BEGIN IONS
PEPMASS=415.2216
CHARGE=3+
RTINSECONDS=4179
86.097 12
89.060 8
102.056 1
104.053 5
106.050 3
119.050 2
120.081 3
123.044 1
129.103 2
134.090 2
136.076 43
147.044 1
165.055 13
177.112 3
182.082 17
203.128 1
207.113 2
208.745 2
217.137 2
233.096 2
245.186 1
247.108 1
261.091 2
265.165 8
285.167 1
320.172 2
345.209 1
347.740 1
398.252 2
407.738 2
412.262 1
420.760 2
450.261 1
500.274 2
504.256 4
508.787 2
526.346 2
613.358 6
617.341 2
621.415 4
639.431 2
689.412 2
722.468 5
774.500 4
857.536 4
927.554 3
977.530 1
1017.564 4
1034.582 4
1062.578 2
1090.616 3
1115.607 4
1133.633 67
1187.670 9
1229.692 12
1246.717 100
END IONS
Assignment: QRLKIMEYY - high
PTMs: none
Formula: C57H90N14O15S
Theoretical neutral mass: 1242.6431 Da
Share of listed intensity explained: 24%
Bond coverage: 6 of 8
Order not shown by the fragments: Q1-R2, M6-E7
Peaks accounted for: imm L/I at 86.097 | imm E at 102.056 | imm M at 104.053 | imm Y at 136.076 | y1 at 182.082 | b2 at 285.167 | b3 at 398.252 | b7++ at 450.261 | b4 at 526.346 | b5-H2O at 621.415 | b5 at 639.431 | a8 at 1034.582 | b8 at 1062.578

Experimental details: The sample under study is from Homo sapiens. Recorded for this sample: material: lung tumor tissue; clinical group: non-small cell lung carcinoma; extract: MHC class I immunoprecipitation (W6/32), eluted peptides. Was there a digestion step? No, the peptides were measured without protease treatment. Run on orbitrap.